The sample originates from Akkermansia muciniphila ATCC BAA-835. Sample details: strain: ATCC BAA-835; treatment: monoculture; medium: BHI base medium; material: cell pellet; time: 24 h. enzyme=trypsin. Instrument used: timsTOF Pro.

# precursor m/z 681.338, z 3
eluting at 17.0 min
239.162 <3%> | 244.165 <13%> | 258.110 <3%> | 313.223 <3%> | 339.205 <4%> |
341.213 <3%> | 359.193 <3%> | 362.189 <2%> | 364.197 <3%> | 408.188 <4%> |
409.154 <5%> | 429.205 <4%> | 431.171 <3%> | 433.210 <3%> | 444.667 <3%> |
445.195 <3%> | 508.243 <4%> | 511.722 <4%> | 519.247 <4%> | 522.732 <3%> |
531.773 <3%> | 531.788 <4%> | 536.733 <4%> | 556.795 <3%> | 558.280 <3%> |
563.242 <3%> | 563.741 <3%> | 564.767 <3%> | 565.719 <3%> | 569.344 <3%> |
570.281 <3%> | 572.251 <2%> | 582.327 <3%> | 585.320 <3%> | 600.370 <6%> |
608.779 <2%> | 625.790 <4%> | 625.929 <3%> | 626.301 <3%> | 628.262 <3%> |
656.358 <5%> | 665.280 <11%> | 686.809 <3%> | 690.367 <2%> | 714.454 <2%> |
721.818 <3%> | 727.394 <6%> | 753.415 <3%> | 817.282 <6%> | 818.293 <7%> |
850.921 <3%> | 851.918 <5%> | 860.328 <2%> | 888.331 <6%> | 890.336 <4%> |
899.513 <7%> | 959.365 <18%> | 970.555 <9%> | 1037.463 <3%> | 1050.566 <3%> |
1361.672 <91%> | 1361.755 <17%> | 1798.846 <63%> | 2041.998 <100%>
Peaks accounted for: y2 (244.165) | y3 (359.193) | y5 (600.370) | y8 (899.513) | y9 (970.555) | b7 (817.282) | b7++ (409.154) | b8 (888.331) | b8++ (444.667) | b9 (959.365) | b10++ (536.733) | b11++ (572.251) | b13++ (665.280) | b14++ (721.818) | b17 (1798.846) | b11-H2O++ (563.242) | b11-NH3++ (563.741) | precursor (2041.998) | internal-DAA (258.110)
Proposed peptide: GRDDEEDAALAADLLKDPK
ID confidence: confident, 99%
Next best: n/a
Calculated mass: 2040.9964 Da
Matched intensity: 51%
Backbone bonds with an ion: 9 of 18
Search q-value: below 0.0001
Organism: Akkermansia muciniphila